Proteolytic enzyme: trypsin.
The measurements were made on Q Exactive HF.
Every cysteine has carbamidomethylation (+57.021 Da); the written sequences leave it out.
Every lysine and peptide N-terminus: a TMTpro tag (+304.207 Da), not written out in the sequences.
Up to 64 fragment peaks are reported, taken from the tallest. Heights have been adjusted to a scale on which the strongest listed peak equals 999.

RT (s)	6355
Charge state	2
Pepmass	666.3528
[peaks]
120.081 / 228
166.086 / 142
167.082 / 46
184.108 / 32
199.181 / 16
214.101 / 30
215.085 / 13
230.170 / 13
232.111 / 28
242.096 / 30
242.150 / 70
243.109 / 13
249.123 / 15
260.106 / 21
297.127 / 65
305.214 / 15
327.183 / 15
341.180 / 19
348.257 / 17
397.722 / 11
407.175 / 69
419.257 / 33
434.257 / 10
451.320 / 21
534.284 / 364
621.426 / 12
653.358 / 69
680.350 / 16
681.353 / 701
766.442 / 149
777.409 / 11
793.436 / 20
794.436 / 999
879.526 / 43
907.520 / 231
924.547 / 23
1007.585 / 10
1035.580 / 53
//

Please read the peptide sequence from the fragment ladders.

The precursor appears at m/z 666.3528 with charge 2+; its neutral mass is 1330.691 Da.

b ladder as read from the N-terminus, with a proton (1.007) as the base:
b1 419.257: +418.250 = N with the terminal +304.21
b2 534.284: +115.027 = D
b3 681.353: +147.069 = F
b4 794.436: +113.083 = L/I
b5 907.520: +113.084 = L/I
b6 1035.580: +128.060 = Q
From the final b ion to the whole peptide (MH+ minus water): 278.11 = a gap that may be D + Y, or F + M (this step gives no order)

Together the steps give NDFLLQ[278.11 Da], with each open stretch written as its mass. Any L could be I.

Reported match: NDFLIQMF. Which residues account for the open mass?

The gap of 278.11 is MF, calculated 278.109.
Peptide mass: 1330.692 Da (calculated).

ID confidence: confident
Fragment matches: {"166.086": "y1 +F", "297.127": "y2 +M", "419.257": "b1 +N", "534.284": "b2 +D", "681.353": "b3 +F", "794.436": "b4 +L", "907.520": "b5 +I", "1035.580": "b6 +Q", "407.175": "y3-H2O", "777.409": "b4-NH3", "653.358": "a3", "766.442": "a4", "879.526": "a5", "1007.585": "a6", "232.111": "internal QM-CO", "242.150": "internal IQ", "260.106": "internal QM", "120.081": "imm(F)", "305.214": "intact tag"}